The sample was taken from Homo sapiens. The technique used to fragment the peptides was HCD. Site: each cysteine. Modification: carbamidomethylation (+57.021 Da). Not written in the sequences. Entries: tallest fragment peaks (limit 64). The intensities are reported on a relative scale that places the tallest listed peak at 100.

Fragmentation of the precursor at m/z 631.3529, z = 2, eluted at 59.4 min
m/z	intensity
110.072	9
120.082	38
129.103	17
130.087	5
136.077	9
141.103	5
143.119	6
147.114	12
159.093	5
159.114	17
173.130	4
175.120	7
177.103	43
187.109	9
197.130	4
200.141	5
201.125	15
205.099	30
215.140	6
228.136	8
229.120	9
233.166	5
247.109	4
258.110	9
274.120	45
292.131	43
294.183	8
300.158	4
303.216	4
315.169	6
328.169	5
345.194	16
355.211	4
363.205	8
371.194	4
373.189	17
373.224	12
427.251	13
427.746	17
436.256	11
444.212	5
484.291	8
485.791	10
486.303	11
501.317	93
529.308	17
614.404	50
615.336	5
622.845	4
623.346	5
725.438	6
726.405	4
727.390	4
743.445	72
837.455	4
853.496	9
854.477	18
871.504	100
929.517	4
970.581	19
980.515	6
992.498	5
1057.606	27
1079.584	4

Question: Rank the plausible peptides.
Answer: GFSVQELPTRK (99%)

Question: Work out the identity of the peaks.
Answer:
120.082  Imm-F
129.103  y1-H2O
130.087  y1-NH3
147.114  y1
159.114  int(SV-CO)
177.103  a2
187.109  int(SV)
200.141  int(VQ-CO)
205.099  b2
228.136  int(VQ)
258.110  int(QE)
274.120  b3-H2O
292.131  b3
303.216  y2
315.169  int(SVQ)
355.211  int(PTR)
371.194  int(QEL)
373.189  b4-H2O
427.251  y7-H2O++
427.746  y7-NH3++
436.256  y7++
444.212  int(SVQE)
484.291  y4-NH3
485.791  y8++
501.317  y4
529.308  y9++
614.404  y5
622.845  precursor-NH3++
623.346  precursor-NH3++ isotope
725.438  y6-H2O
743.445  y6
853.496  y7-H2O
854.477  y7-NH3
871.504  y7
970.581  y8
1057.606  y9

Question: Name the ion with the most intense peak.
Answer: The peak at m/z 871.504 is the ion y7, which here means the last 7 residues (QELPTRK), charge 1+.

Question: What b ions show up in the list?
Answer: b2 and b3.

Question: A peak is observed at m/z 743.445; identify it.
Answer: At m/z 743.445 the ion is y6, which denotes the last 6 residues (ELPTRK), charge 1+.

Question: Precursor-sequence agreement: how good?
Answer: theoretical_mz=631.3486; error=+6.8 ppm.